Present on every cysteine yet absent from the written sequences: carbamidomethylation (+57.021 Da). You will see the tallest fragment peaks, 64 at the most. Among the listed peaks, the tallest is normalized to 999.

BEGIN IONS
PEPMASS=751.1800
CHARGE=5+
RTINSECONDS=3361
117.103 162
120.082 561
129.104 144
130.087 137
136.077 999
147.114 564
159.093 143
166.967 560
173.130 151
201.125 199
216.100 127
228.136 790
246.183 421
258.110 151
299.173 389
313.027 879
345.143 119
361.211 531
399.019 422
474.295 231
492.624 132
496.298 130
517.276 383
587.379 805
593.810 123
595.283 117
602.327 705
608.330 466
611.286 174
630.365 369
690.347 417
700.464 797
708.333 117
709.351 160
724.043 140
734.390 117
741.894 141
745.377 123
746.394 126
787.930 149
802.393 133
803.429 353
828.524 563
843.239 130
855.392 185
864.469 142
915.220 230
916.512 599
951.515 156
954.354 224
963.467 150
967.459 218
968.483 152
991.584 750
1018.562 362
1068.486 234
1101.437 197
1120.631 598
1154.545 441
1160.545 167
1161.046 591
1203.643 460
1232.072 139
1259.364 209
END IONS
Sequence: EMIGSVEEQLAQLRCEMEQQNQEYKILLDVK (about even)
Observed mass: 3750.864 Da
Peak assignments:
136.077	immonium Y
587.379	y5
700.464	y6
147.114	y1
361.211	y3
246.183	y2
474.295	y4
129.104	y1-H2O
130.087	y1-NH3

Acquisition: Sampled organism(s): Homo sapiens. Fragmentation method: HCD.